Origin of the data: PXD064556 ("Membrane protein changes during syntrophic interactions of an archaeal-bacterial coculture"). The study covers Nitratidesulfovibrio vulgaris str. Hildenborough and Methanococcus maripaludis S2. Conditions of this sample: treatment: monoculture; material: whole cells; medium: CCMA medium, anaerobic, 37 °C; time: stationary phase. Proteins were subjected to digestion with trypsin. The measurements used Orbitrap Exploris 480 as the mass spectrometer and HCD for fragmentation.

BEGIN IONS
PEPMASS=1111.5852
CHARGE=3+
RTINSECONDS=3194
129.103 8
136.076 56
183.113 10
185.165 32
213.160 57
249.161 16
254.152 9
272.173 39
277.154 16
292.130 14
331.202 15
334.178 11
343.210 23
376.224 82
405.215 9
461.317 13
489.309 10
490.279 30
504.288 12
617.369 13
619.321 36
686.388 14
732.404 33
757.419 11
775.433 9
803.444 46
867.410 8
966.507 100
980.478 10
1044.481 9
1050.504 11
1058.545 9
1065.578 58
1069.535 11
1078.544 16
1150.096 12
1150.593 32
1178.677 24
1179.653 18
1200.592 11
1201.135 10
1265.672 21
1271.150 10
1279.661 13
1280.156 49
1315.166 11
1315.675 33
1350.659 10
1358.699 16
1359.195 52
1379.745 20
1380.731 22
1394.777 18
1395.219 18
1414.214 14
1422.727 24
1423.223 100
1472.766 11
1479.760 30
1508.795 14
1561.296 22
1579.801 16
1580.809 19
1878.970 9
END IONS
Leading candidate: VLYLGASAGTTPSHVADIAENSLVYALEFAPR
ID confidence: 99%
Other possibilities: n/a
Molecular formula: C151H234N38O47
Monoisotopic mass: 3331.7089 Da
Intensity explained: 63%
Protein: Fibrillarin-like rRNA/tRNA 2'-O-methyltransferase (flpA, Q6LZM7)
Taxon: Methanococcus maripaludis
Fragment annotation:
136.076: imm. Y
185.165: a2
213.160: b2
249.161: internal LY-CO
272.173: y2
277.154: internal LY
334.178: internal YLG
343.210: y3
376.224: b3
405.215: internal YLGA
461.317: a4
489.309: b4
490.279: y4
617.369: b6
619.321: y5
686.388: b7-H2O
732.404: y6
757.419: b8-H2O
775.433: b8
803.444: y7
966.507: y8
1065.578: y9
1069.535: b22-NH3++
1150.096: y21++
1178.677: y10
1271.150: y24-NH3++
1279.661: y24++
1315.166: y25++
1315.675: y25++ isotope
1358.699: y26++
1379.745: y12
1414.214: y28-NH3++
1422.727: y28++
1508.795: y13
1579.801: y14
1580.809: y14 isotope
1878.970: y17